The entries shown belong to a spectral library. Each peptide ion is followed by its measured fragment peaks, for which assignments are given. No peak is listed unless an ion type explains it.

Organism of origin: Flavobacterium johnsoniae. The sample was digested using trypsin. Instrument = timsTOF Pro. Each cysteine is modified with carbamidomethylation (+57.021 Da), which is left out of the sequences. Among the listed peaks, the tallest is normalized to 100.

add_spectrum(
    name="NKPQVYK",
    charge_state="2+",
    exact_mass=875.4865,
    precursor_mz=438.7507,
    productMz=[310.1770, 409.2390, 430.2320, 451.2300, 453.2840, 468.2650, 488.2550, 537.3110, 567.3320, 617.3360, 634.3580, 713.3710, 745.4430, 762.4580],
    intensity=[6, 3, 2, 4, 1, 4, 9, 4, 3, 2, 100, 1, 2, 5],
    assignment=["y2", "y3", "precursor-NH3++", "b4-NH3", "internal KPQV", "b4", "internal PQVY", "y4", "b5", "y5-NH3", "y5", "b6-NH3", "y6-NH3", "y6"]
)
P(correct): 0.99